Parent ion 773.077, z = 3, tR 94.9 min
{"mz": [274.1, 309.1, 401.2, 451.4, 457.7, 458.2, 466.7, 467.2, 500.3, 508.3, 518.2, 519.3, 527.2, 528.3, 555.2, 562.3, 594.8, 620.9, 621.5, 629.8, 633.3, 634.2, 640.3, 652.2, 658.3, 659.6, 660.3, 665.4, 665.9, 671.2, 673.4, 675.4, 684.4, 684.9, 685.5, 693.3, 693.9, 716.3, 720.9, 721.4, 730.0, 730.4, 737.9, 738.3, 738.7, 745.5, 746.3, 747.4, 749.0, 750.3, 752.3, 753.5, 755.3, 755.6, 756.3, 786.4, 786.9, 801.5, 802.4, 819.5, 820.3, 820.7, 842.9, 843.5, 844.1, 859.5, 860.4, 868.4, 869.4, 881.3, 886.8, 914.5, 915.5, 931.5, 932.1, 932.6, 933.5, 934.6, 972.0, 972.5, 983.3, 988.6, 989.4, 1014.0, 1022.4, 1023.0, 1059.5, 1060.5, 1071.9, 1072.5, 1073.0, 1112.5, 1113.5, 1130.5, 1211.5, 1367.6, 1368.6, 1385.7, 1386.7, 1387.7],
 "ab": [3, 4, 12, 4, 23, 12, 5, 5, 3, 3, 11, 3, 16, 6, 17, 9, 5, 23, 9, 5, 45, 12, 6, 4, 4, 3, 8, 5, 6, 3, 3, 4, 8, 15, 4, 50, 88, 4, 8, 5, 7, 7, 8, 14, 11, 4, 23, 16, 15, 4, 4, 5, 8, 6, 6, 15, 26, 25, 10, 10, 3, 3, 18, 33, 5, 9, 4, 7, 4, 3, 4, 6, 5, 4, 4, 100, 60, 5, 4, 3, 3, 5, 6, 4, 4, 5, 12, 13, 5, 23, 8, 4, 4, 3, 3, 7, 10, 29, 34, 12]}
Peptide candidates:
1. [TMTpro]-EAGLGSIPGTAAEILDDEVR, almost certain
Mods: a TMTpro tag on the N-terminus | Elemental formula: C93[13C]7H166N24[15N]2O36 | Calculated mass: 2316.2134 Da | Backbone bonds with an ion: 12 of 19 | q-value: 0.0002 | Protein match: FO synthase (KY5_3501c, A0A291Q9Z5) | Protein positions: 649-668 | Order taken from the database: E1-G3, G5-S6, P8-T10, D17-V19
Peak identities:
* 500.3 = y4-H2O+
* 518.2 = y4+
* 519.3 = y4+ M+1
* 562.3 = b3+
* 620.9 = b11-H2O++
* 633.3 = y5+
* 634.2 = y5+ M+1
* 665.4 = b12++
* 675.4 = b4+
* 684.4 = y13-H2O++
* 693.3 = y13++
* 720.9 = b13-H2O++
* 730.0 = b13++
* 746.3 = y6+
* 786.4 = b14++
* 801.5 = b6-H2O+
* 802.4 = b6-H2O+ M+1
* 819.5 = b6+
* 820.3 = b6+ M+1
* 843.5 = b15++
* 859.5 = y7+
* 860.4 = y7+ M+1
* 914.5 = b7-H2O+
* 932.6 = b7+
* 933.5 = b7+ M+1
* 988.6 = y8+
* 1059.5 = y9+
* 1072.5 = b19++
* 1112.5 = y10-H2O+
* 1130.5 = y10+
* 1368.6 = y13-NH3+
* 1385.7 = y13+

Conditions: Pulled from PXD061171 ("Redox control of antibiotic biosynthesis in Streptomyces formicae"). The sample was taken from Streptomyces formicae. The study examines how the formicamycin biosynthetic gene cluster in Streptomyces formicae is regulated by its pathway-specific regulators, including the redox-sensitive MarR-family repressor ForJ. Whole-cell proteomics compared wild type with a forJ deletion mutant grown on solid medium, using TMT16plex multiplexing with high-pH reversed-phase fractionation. Sample conditions: material: whole-cell biomass; medium: SFM agar; time: 5 days growth. The proteins underwent trypsin digestion. Instrument: Orbitrap Eclipse; fragmentation: CID. Fragments were measured at unit resolution, so match them within 0.5 m/z.